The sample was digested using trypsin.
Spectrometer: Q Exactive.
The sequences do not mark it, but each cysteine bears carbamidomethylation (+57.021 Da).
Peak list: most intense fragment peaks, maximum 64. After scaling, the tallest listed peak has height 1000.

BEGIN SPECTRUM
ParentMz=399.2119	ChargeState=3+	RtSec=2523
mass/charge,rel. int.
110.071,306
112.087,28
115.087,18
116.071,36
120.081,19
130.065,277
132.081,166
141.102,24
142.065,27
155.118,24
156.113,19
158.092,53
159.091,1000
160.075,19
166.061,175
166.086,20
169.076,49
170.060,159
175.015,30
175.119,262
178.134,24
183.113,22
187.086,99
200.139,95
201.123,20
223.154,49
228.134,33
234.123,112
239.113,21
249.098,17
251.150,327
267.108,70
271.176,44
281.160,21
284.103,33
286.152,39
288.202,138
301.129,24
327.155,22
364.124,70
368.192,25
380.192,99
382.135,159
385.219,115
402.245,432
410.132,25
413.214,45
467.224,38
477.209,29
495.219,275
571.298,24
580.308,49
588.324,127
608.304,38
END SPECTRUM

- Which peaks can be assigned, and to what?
  159.091 Imm-W, 402.245 y3+, 251.150 b2+, 110.071 Imm-H, 495.219 b4+, 175.119 y1+, 382.135 int HED, 288.202 y2+, 588.324 y4+, 385.219 y3-NH3+, 380.192 b3+, 200.139 int NI-CO, 267.108 int HE, 364.124 int HED-H2O, 158.092 y1-NH3+, 580.308 a5+, 223.154 a2+, 271.176 y2-NH3+, 286.152 y4-NH3++, 608.304 b5+, 467.224 a4+, 228.134 int NI, 477.209 b4-H2O+, 112.087 Imm-R-NH3, 571.298 y4-NH3+, 301.129 int WN, 239.113 int HE-CO, 249.098 int HE-H2O

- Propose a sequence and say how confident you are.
  IHEDIWNIR [high, 99%]